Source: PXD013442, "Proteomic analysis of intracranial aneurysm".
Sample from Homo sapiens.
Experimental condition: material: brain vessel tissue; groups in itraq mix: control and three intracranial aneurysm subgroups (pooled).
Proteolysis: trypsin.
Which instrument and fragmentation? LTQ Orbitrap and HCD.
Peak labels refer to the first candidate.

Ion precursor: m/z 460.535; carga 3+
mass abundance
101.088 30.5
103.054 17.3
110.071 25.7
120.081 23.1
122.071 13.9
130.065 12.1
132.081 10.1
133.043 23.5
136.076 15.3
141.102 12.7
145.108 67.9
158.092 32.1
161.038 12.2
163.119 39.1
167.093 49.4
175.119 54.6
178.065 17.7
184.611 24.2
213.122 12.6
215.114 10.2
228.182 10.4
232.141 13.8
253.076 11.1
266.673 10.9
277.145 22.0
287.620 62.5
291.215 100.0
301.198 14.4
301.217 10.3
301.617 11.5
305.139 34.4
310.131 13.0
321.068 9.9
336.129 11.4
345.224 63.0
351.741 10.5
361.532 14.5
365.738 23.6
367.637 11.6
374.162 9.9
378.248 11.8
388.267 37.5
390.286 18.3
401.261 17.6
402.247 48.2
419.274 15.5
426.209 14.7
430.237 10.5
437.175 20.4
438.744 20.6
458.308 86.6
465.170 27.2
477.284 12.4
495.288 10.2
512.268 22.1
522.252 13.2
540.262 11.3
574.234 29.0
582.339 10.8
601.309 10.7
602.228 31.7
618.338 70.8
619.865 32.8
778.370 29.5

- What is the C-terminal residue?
  R, arginine.

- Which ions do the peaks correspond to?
  y1+	175.119
y2+	232.141
y3+	345.224
y4+	458.308
y5+	618.338
y6+	778.370
b1+	305.139
b2+	465.170
b3+	602.228
b3++	301.617
y1-NH3+	158.092
y2-NH3+	215.114
y5-NH3+	601.309
a1+	277.145
a2+	437.175
a3+	574.234
H immonium	110.071
C(cam) immonium	133.043
tag ion	145.108

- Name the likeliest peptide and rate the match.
  1. (+144.10)-C(+57.02)C(+57.02)HC(+57.02)C(+57.02)LLGR, 0.99

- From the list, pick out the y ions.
  y1, y2, y3, y4, y5 and y6.